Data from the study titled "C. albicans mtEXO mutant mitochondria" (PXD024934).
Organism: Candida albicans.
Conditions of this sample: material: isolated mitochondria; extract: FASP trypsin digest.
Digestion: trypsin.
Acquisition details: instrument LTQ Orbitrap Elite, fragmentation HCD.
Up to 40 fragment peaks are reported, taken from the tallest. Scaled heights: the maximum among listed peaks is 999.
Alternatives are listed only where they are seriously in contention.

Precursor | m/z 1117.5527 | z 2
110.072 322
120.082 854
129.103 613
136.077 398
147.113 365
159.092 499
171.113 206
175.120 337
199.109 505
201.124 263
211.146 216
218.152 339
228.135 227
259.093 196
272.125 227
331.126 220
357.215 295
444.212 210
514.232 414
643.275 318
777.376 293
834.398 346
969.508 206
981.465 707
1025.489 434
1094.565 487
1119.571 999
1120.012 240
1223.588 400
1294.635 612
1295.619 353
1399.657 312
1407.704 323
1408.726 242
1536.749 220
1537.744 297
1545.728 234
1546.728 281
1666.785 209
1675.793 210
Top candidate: LAPTWEELAEIFGSNKDDAK
Confidence: 0.90
PTMs: none
Molecular formula: C100H152N24O34
Error: +0.3 ppm
Share of listed intensity explained: 60%
Bonds covered: 11 of 19
Protein: protein disulfide-isomerase (PDI1, A0A1D8PR99)
Taxon: Candida albicans
Measured neutral mass: 2233.091 Da
Explained peaks: 120.082 (imm. F), 981.465 (y9+), 129.103 (y1-H2O+), 1294.635 (y12+), 199.109 (internal PT), 159.092 (imm. W), 1094.565 (y10+), 1025.489 (y18++), 514.232 (internal PTWE), 1223.588 (y11+), 147.113 (y1+), 834.398 (y8+), 218.152 (y2+), 1407.704 (y13+), 643.275 (internal PTWEE), 1537.744 (y14+ isotope), 777.376 (y7+), 201.124 (y2-NH3+), 1536.749 (y14+), 171.113 (internal PT-CO), 259.093 (internal EE)